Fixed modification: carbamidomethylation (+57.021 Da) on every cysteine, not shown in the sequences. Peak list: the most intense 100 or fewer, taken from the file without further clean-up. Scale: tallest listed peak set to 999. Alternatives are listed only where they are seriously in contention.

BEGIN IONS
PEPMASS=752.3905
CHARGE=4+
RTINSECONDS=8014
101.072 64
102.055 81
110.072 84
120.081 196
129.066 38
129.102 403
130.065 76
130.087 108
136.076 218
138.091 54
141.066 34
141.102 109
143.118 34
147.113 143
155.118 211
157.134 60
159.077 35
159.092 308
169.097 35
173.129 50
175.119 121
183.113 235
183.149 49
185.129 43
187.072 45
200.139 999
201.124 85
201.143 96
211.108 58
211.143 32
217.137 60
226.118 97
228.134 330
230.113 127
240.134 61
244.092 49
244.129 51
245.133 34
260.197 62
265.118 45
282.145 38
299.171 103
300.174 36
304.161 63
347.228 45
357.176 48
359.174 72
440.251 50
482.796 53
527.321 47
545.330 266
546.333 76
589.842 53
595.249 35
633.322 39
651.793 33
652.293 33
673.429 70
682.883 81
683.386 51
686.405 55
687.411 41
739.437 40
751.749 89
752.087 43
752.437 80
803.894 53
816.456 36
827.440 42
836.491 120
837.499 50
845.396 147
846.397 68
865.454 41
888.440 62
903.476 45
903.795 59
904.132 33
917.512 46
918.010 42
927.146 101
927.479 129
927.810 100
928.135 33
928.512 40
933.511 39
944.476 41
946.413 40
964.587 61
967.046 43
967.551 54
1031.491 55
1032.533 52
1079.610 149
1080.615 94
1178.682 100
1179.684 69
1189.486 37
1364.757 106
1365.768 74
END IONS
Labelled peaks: 147.113 -> y1 +K, 260.197 -> y2 +L, 347.228 -> y3 +S, 545.330 -> y5 +PT, 673.429 -> y6 +K, 836.491 -> y7 +Y, 964.587 -> y8 +K, 482.796 -> y8++, 1079.610 -> y9 +D, 1178.682 -> y10 +V, 589.842 -> y10++, 1364.757 -> y11 +W, 682.883 -> y11++, 917.512 -> y15++, 967.046 -> y16++ +V, 903.476 -> y23+++, 927.146 -> y24+++ +A, 228.134 -> b2 +NL, 299.171 -> b3 +A, 651.793 -> b12++, 129.102 -> y1-H2O, 130.087 -> y1-NH3, 527.321 -> y5-H2O, 211.108 -> b2-NH3, 282.145 -> b3-NH3, 200.139 -> a2, 157.134 -> internal-LA-CO, 159.077 -> internal-AD-CO, 173.129 -> internal-SL-CO, 183.113 -> internal-SL-H2O, 185.129 -> internal-LA, 187.072 -> internal-AD, 201.124 -> internal-SL, 244.092 -> internal-EN, 244.129 -> internal-DK, 357.176 -> internal-ENL, 102.055 -> Imm-E, 136.076 -> Imm-Y, 159.092 -> Imm-W, 201.143 -> a2 isotope, 300.174 -> b3 isotope, 546.333 -> y5 isotope, 652.293 -> b12++ isotope, 683.386 -> y11++ isotope, 837.499 -> y7 isotope, 918.010 -> y15++ isotope, 927.479 -> y24+++ isotope, 927.810 -> y24+++ 2nd isotope, 967.551 -> y16++ isotope, 1080.615 -> y9 isotope, 1179.684 -> y10 isotope, 1365.768 -> y11 isotope
Putative IDs:
#1 NLADDSSENKVENLLWVDKYKPTSLK - 0.99
Elemental formula: C133H212N34O45 | Calculated monoisotopic mass: 3005.5346 Da | Precursor mass error: -0.6 ppm | Intensity explained: 66% | Bonds covered: 15 of 25 | Protein's organism: Homo sapiens

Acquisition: In terms of species, the sample is from Homo sapiens. Sample details: material: peripheral blood mononuclear cells; treatment: inflammatory stimulation; extract: nuclear proteins; method: Q Exactive LC-MS/MS. The protein sample was treated with trypsin for digestion. Fragmentation by HCD.